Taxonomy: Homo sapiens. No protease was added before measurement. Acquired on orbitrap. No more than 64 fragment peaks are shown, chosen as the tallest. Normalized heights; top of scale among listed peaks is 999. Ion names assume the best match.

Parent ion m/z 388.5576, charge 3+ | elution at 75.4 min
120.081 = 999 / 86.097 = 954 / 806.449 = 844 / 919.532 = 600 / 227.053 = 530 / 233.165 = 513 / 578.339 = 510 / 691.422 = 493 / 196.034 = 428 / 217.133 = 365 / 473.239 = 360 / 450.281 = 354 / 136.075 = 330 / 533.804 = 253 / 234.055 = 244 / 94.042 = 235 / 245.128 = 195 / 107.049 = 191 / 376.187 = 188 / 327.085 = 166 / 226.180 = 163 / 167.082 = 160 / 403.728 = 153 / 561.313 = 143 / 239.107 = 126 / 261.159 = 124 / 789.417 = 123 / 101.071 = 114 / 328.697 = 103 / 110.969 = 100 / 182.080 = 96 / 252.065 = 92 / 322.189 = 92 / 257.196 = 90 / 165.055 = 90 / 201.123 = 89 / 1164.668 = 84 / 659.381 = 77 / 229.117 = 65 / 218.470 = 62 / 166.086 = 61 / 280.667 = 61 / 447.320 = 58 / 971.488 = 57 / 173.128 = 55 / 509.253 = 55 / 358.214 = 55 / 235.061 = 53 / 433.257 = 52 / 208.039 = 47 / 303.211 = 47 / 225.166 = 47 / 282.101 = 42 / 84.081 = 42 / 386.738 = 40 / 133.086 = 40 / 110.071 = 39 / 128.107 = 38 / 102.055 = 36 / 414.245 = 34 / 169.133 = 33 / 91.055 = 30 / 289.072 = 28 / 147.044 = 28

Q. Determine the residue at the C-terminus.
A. F, phenylalanine.

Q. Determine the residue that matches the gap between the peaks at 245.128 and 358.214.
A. The match is leucine or isoleucine (L/I): gap 113.086, residue mass 113.084.

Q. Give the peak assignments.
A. 166.086 y1+ +F | 322.189 y2+ +R | 450.281 y3+ +K | 578.339 y4+ +Q | 691.422 y5+ +I | 806.449 y6+ +D | 403.728 y6++ | 919.532 y7+ +L | 533.804 y8++ +F | 245.128 b2+ +PF | 358.214 b3+ +L | 473.239 b4+ +D | 433.257 y3-NH3+ | 561.313 y4-NH3+ | 789.417 y6-NH3+ | 217.133 a2+ | 201.123 int(LD-CO) | 229.117 int(LD) | 233.165 int(FL-CO) | 261.159 int(FL) | 376.187 int(FLD) | 84.081 imm. K-NH3 | 86.097 imm. L/I | 101.071 imm. Q | 120.081 imm. F

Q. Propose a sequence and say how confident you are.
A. PFLDIQKRF
Match confidence: 0.99

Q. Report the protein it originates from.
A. NADH dehydrogenase [ubiquinone] iron-sulfur protein 5 (NDUFS5, O43920), residues 2 to 10.

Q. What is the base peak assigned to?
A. The ion imm. F accounts for m/z 120.081: the immonium ion of phenylalanine.